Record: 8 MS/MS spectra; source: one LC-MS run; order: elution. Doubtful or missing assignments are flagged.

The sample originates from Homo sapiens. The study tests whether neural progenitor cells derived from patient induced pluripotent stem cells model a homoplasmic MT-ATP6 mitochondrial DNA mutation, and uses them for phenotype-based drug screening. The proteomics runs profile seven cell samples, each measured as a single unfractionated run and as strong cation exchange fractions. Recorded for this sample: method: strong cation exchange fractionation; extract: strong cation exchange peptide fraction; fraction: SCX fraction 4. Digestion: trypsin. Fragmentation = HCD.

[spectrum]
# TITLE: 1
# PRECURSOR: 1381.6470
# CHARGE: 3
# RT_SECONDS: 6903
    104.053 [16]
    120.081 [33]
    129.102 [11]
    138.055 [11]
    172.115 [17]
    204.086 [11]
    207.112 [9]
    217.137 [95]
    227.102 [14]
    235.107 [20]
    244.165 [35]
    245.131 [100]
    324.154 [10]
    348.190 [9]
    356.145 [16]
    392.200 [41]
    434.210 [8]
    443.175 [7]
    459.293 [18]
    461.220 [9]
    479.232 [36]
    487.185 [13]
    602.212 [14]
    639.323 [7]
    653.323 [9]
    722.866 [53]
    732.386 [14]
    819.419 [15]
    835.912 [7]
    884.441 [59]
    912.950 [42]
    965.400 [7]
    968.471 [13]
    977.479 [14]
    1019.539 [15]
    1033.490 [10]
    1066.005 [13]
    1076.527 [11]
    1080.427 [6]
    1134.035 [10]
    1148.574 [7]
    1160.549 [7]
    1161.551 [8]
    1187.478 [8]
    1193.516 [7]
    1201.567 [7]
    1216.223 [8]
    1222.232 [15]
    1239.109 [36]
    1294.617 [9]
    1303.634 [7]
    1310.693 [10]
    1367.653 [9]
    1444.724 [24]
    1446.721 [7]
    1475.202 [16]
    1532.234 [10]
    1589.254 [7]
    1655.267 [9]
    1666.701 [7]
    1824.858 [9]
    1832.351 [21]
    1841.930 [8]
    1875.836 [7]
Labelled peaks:
104.053,immonium M
120.081,immonium F
129.102,y1-H2O
207.112,int(FS-CO)
217.137,a2
227.102,int(PE)
235.107,int(FS)
244.165,y2
245.131,b2
324.154,int(PPE)
348.190,int(LFS)
356.145,int(PEE)
392.200,b3
443.175,int(SPEE)
459.293,y4
461.220,b4-H2O
479.232,b4
487.185,int(PEEM)
602.212,int(PEEMD)
653.323,int(PLDAQQ)
722.866,y14++
732.386,y7
819.419,y8
835.912,y16++
884.441,y17++
912.950,y18++
965.400,b8
968.471,y19-NH3++
1019.539,y10
1076.527,y21++
1080.427,b9
1134.035,y22++
1148.574,y11
1193.516,b10
1239.109,y24++
1294.617,y25-NH3++
1367.653,y26++
1444.724,y14
1475.202,y28++
1589.254,y30++
1832.351,y34++
1875.836,b16
ID: MLFSPEEMDLSQEQPLDAQQGPPEPAQESLSGSESKPK selected as M+1, probability 90%
Protein match: Prolyl 3-hydroxylase 1 (P3H1, Q32P28)
Neutral mass: 4141.919 Da (M+1 peak)

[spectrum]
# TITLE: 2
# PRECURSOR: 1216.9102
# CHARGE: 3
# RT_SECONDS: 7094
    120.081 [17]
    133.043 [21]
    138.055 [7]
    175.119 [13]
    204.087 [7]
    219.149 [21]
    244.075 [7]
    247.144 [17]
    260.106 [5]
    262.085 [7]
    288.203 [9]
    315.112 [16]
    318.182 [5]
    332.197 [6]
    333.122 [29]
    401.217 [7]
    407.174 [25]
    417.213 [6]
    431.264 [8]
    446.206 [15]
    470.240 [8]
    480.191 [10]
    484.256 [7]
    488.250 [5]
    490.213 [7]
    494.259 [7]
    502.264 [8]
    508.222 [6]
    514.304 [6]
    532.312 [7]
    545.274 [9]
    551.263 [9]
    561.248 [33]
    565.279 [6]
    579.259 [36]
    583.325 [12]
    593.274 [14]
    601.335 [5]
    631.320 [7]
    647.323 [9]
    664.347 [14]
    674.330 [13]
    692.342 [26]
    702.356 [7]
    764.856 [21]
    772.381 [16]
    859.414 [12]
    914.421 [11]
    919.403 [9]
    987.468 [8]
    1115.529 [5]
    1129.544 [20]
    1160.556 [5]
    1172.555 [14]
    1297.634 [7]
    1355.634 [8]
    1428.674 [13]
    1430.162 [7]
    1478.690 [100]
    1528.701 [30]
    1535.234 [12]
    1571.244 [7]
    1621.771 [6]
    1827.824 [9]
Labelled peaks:
120.081,immonium F
133.043,immonium C(cam)
175.119,y1
219.149,a2
244.075,int(C(+57.02)T-H2O)
247.144,b2
260.106,int(VC(+57.02))
262.085,int(C(+57.02)T)
288.203,y2
315.112,int(GC(+57.02)P)
333.122,int(C(+57.02)TA)
407.174,b3
446.206,int(C(+57.02)TAL)
490.213,b4-H2O
494.259,int(PPEAV)
508.222,b4
551.263,a5
561.248,b5-H2O
579.259,b5
631.320,int(PPEAVH)
664.347,a6
674.330,b6-H2O
692.342,b6
764.856,y14++
772.381,y6
859.414,y7
914.421,y17++
987.468,y8
1115.529,y10
1172.555,y11
1430.162,y27++
1478.690,y28++
1528.701,y14
1535.234,y29++
1827.824,y17
ID: FVC(+57.02)TALPPEAVHAGC(+57.02)PLPAMPMQGGAQSPEEELR selected as M+1, probability 90%
Protein match: Neuronal pentraxin-2 (NPTX2, P47972)
Neutral mass: 3647.709 Da (M+1 peak)

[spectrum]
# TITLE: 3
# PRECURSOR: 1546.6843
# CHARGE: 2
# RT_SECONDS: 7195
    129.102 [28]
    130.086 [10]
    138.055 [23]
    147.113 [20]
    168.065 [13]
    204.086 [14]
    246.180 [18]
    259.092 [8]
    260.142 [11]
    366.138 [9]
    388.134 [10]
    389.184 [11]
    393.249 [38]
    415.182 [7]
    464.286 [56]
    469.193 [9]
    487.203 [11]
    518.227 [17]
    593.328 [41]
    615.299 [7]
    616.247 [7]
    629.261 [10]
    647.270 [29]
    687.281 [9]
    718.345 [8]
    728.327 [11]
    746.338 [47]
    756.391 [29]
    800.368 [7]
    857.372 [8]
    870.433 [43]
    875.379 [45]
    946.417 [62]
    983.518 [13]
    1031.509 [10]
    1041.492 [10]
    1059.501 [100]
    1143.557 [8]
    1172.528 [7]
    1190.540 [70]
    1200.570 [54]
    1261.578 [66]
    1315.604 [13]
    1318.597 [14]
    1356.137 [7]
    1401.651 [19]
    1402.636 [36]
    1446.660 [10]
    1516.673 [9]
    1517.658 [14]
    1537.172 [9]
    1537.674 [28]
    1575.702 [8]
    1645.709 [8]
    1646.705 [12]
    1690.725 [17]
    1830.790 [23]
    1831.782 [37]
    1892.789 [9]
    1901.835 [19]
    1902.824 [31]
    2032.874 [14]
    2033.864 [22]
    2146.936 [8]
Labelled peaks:
129.102,y1-H2O
130.086,y1-NH3
147.113,y1
246.180,y2
259.092,int(EE)
260.142,b2
388.134,int(EEE)
389.184,b3
393.249,y3
464.286,y4
487.203,int(EEEV)
518.227,b4
593.328,y5
629.261,b5-H2O
647.270,b5
718.345,a6
728.327,b6-H2O
746.338,b6
756.391,y6
857.372,b7-H2O
870.433,y7
875.379,b7
946.417,b8
983.518,y8
1031.509,a9
1041.492,b9-H2O
1059.501,b9
1143.557,y9
1172.528,b10-H2O
1190.540,b10
1200.570,y10
1261.578,b11
1315.604,y11
1318.597,b12
1402.636,y12
1446.660,b13
1517.658,y13
1537.674,prec-H2O++
1575.702,b14
1646.705,y14
1690.725,b15
1831.782,y16
1892.789,b17
1902.824,y17
2033.864,y18
2146.936,y19
ID: MKEEEVEALMAGQEDSN(+0.98)GC(+57.02)INYEAFVK, probability 99%
Precursor error: +2.6 ppm
Protein match: Myosin light chain 1/3, skeletal muscle isoform (MYL1, P05976)
Neutral mass: 3091.354 Da

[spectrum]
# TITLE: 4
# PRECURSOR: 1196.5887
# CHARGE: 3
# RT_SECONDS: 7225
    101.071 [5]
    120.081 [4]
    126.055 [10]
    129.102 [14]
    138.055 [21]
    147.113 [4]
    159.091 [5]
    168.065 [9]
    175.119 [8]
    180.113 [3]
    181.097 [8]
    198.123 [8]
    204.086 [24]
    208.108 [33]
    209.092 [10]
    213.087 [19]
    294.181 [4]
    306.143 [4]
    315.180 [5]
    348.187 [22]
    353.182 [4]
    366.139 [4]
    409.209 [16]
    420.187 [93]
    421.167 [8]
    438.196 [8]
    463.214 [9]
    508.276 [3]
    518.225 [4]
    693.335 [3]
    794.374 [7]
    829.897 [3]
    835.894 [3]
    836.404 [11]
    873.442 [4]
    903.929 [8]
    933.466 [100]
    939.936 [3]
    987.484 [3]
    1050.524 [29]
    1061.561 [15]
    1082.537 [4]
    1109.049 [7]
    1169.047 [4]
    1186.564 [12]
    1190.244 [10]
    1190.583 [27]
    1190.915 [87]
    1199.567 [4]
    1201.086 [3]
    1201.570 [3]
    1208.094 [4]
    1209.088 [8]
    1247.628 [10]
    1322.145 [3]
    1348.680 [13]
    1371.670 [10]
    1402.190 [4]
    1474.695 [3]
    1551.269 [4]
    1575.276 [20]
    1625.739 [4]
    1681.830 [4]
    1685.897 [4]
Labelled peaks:
101.071,a1
129.102,y1-H2O
147.113,y1
159.091,immonium W
198.123,a2
208.108,b2-H2O
209.092,b2-NH3
213.087,int(PD)
294.181,int(PPV)
306.143,b3-NH3
315.180,int(WK)
348.187,y4
409.209,int(DPPV)
420.187,b4-H2O
421.167,b4-NH3
438.196,b4
463.214,y5
508.276,int(PPVDV)
518.225,b5-NH3
836.404,y8
903.929,b17-NH3++
933.466,y9
1061.561,y10
1190.583,prec-H2O+++
1190.915,prec-NH3+++
1199.567,y22-NH3++
1208.094,y22++
1247.628,y11
1322.145,y24++
1348.680,y12
1371.670,y25++
1681.830,y31++
ID: QPPDPPVDVEVHN(+0.98)PTAEAMTITWKPPLYDGGSK, probability 45%; or QPPDPPVDVEVHNPTAEAMTITWKPPLYDGGSK selected as M+1, probability 45%
Deamidation and a 13C precursor both add about 1 Da.
Protein match: Titin (TTN, Q8WZ42)
Neutral mass: 3586.744 Da

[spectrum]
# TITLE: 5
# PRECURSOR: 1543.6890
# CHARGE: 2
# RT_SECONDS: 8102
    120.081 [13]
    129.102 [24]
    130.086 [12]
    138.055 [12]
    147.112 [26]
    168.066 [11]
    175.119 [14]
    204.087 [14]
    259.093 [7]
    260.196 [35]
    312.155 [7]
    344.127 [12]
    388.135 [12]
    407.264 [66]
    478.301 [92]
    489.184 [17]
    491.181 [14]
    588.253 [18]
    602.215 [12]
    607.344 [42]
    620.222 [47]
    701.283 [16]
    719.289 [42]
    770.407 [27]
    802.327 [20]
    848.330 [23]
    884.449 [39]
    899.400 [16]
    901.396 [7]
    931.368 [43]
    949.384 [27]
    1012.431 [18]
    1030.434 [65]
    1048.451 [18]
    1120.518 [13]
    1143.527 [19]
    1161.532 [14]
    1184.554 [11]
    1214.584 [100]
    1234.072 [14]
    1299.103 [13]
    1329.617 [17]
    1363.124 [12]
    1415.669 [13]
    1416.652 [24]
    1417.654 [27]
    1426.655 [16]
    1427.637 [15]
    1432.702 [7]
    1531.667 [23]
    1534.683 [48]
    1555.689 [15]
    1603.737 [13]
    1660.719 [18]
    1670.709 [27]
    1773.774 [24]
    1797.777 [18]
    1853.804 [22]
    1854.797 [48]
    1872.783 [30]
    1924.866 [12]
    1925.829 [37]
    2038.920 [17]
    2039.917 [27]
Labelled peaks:
120.081,immonium F
129.102,y1-H2O
130.086,y1-NH3
147.112,y1
259.093,int(EE)
260.196,y2
344.127,b3-H2O
388.135,int(EEE)
407.264,y3
478.301,y4
489.184,int(TEEE)
491.181,b4
602.215,b5-H2O
607.344,y5
620.222,b5
701.283,b6-H2O
719.289,b6
770.407,y6
848.330,b7
884.449,y7
899.400,y15++
931.368,b8-H2O
949.384,b8
1030.434,b9-H2O
1048.451,b9
1143.527,b10-H2O
1161.532,b10
1184.554,y21++
1214.584,y10
1234.072,y22++
1329.617,y11
1363.124,y24++
1416.652,y12
1417.654,y12 M+1
1426.655,b13
1427.637,y25++
1531.667,y13
1534.683,prec-H2O++
1555.689,b14
1660.719,y14
1670.709,b15
1797.777,y15
1854.797,y16
1872.783,b17
1925.829,y17
2038.920,y18
2039.917,y18 M+1
ID: MTEEEVETVLAGHEDSN(+0.98)GC(+57.02)INYEAFLK, probability 99%
Precursor error: +3.3 ppm
Protein match: Myosin light chain 6B (MYL6B, P14649)
Neutral mass: 3085.363 Da

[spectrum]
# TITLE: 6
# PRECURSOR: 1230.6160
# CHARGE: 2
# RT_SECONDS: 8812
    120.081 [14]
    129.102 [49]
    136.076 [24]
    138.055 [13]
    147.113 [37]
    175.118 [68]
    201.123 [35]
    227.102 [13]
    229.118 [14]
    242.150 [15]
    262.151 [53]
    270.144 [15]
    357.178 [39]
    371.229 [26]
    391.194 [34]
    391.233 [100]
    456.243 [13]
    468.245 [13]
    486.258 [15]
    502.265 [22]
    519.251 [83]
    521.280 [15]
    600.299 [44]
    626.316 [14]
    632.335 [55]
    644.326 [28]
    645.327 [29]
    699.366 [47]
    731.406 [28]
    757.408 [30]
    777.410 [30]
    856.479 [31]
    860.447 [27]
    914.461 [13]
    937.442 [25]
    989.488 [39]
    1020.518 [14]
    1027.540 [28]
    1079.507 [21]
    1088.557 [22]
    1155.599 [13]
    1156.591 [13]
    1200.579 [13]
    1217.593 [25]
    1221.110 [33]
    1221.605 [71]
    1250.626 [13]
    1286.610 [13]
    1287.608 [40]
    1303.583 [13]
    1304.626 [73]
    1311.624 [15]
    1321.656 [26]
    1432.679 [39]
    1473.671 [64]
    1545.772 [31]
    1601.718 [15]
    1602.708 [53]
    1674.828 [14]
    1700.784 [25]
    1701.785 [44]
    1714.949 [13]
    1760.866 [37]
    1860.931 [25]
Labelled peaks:
175.118,y1
201.123,int(EV-CO)
229.118,int(EV)
242.150,int(QL)
262.151,y2
357.178,int(LEN)
371.229,b3
391.194,y3
468.245,b4-NH3
519.251,y4
600.299,b5
632.335,y5
699.366,b6
731.406,y6
860.447,y7
914.461,b8
989.488,y8
1027.540,b9
1088.557,y9
1155.599,b10
1200.579,y10-NH3
1217.593,y10
1221.110,prec-H2O++
1221.605,prec-NH3++
1286.610,y11-H2O
1287.608,y11-NH3
1304.626,y11
1432.679,y12
1545.772,y13
1760.866,y15
ID: KLENDVSQLQSEVEEVIQESR selected as M+1, probability 90%
Protein match: Myosin-8 (MYH8, P13535)
Neutral mass: 2459.217 Da (M+1 peak)

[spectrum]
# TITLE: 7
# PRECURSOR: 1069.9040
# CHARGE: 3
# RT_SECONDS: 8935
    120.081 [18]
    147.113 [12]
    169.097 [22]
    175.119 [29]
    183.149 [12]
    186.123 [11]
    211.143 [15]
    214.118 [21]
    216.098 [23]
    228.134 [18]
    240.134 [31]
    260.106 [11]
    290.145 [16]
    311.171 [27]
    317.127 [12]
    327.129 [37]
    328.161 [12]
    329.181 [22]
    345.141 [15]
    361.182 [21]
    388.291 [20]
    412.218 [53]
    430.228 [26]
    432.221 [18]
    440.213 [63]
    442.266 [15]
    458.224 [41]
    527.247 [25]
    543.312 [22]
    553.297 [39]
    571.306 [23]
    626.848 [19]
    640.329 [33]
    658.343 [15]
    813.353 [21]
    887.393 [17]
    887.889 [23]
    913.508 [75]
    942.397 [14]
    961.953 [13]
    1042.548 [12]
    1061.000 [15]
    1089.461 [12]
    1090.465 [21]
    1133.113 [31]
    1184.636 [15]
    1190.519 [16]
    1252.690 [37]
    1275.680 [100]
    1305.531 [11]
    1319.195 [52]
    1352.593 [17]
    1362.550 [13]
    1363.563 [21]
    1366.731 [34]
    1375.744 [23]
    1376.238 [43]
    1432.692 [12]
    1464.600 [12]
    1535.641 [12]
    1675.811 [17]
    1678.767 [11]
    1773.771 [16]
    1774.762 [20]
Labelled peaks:
120.081,immonium F
147.113,y1
183.149,int(PL-CO)
186.123,int(VN-CO)
211.143,int(PL)
214.118,int(VN)
216.098,int(TGG)
228.134,int(NL)
311.171,int(VNP)
327.129,b4-H2O
329.181,int(TGGL)
345.141,b4
388.291,y3
430.228,a5
440.213,b5-H2O
458.224,b5
543.312,a6
553.297,b6-H2O
571.306,b6
626.848,y11++
640.329,b7-H2O
658.343,b7
913.508,y8
1042.548,y9
1133.113,y21++
1252.690,y11
1275.680,y24++
1319.195,y25++
1366.731,y12
1375.744,y26++
1376.238,y26++ M+1
ID: ETGGLLSPSTPFGASNLLVNPLEPQNADKIK, probability 90%
Precursor error: +2.4 ppm
Protein match: SRSF protein kinase 3 (SRPK3, Q9UPE1)
Neutral mass: 3206.690 Da

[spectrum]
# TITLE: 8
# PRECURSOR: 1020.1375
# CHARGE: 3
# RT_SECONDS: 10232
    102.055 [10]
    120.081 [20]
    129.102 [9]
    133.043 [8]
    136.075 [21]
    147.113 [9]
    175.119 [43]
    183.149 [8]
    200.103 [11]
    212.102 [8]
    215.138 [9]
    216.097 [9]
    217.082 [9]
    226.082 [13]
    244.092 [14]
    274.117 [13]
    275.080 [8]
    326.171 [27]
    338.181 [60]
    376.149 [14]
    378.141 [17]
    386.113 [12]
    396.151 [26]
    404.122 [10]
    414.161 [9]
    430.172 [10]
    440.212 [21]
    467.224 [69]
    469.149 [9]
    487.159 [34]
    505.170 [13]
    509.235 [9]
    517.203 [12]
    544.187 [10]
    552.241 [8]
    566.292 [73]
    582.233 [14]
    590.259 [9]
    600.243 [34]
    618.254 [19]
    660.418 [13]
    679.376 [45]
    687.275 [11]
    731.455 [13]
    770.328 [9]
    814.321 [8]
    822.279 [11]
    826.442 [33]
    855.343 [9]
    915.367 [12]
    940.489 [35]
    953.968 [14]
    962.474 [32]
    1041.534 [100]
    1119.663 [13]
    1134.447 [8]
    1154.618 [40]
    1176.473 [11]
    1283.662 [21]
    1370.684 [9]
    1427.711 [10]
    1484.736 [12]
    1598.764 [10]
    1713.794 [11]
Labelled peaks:
102.055,a1
120.081,immonium F
133.043,immonium C(cam)
136.075,immonium Y
175.119,y1
212.102,int(NP)
215.138,int(TI)
216.097,a2
217.082,int(SE)
226.082,b2-H2O
244.092,b2
274.117,int(SW)
275.080,int(NC(+57.02))
326.171,int(PLD)
338.181,y2
386.113,b3-H2O
404.122,b3
430.172,int(WEN)
440.212,int(NPLD)
467.224,y3
487.159,b4-H2O
505.170,b4
517.203,int(SWEN)
566.292,y4
590.259,a5
600.243,b5-H2O
618.254,b5
679.376,y5
687.275,b6-H2O
826.442,y6
940.489,y7
953.968,y17-NH3++
962.474,y17++
1041.534,y8
1134.447,b9
1154.618,y9
1283.662,y10
1370.684,y11
1427.711,y12
1484.736,y13
1598.764,y14
1713.794,y15
ID: ENC(+57.02)TISWENPLDNGGSEITNFIVEYR selected as M+1, probability 90%
Protein match: Titin (TTN, Q8WZ42)
Neutral mass: 3057.391 Da (M+1 peak)